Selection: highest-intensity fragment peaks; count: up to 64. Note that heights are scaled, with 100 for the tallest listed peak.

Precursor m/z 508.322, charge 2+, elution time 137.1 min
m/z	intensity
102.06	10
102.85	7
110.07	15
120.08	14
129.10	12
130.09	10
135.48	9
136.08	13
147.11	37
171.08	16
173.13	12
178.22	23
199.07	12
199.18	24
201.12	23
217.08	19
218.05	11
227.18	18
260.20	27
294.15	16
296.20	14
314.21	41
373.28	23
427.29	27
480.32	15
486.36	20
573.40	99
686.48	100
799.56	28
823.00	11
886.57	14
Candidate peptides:
  ESILSLLIK | 99%
PTMs: none
Elemental formula: C47H86N10O14
Calculated mass: 1014.6325 Da
Matched intensity: 77%
Cleavages seen: 7 of 8
From protein: E3 ubiquitin-protein ligase UBR3 (UBR3, Q6ZT12)
Location: 1087-1095
Observed mass: 1014.629 Da
Explained peaks: 102.06: a1; 129.10: y1-H2O; 130.09: y1-NH3; 147.11: y1; 173.13: int SI-CO; 199.07: b2-H2O; 199.18: int IL-CO; 201.12: int SI; 217.08: b2; 227.18: int IL; 260.20: y2; 296.20: int SIL-H2O; 314.21: int SIL; 373.28: y3; 427.29: int ILSL; 486.36: y4; 573.40: y5; 686.48: y6; 799.56: y7

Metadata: The analysed material came from Homo sapiens. The sample: material: retinal pigment epithelium, organelle-enriched fraction; clinical group: early AMD (Minnesota Grading System stage 2). The protease used was trypsin. Instrument for these spectra: Orbitrap Fusion Lumos.